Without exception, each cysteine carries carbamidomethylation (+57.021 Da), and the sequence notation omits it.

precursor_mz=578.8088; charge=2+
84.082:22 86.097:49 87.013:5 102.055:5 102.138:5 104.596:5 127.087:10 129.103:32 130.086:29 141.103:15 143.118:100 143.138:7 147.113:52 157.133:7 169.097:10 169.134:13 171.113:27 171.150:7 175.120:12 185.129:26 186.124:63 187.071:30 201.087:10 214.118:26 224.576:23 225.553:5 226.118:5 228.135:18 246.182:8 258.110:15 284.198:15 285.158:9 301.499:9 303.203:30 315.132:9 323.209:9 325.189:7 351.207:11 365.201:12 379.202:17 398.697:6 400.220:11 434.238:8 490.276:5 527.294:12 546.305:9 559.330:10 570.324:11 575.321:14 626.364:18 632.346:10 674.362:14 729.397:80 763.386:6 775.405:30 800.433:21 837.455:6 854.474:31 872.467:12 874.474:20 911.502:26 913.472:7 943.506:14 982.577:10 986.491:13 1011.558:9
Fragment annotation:
147.11 → y1 +K
379.20 → y3 +TM
575.32 → y5 +PV
632.35 → y6 +G
729.40 → y7 +P
365.20 → y7++
800.43 → y8 +A
986.49 → y10 +GE
171.11 → b2 +GI
228.14 → b3 +G
129.10 → y1-H2O
130.09 → y1-NH3
143.12 → a2
226.12 → internal APG
258.11 → internal GEA
84.08 → immonium K-NH3
86.10 → immonium L/I
102.06 → immonium E
Peptide candidates:
1. GIGEAPGPVTMK [0.99]
Modifications: none; Theoretical neutral mass: 1155.5958 Da; Error: +6.3 ppm; Share of listed intensity explained: 44%; Neutral mass: 1155.603 Da; Order not fixed by the main ion series: G1-I2, P8-V9, T10-M11

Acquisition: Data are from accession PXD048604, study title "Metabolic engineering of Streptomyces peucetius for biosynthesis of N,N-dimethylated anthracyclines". Sample species: Streptomyces peucetius subsp. caesius. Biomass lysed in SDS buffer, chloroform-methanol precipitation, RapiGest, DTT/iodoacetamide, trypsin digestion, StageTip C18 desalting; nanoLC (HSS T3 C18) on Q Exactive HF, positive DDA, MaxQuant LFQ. Digestion of the proteins employed trypsin. Which instrument and fragmentation? Q Exactive HF and HCD.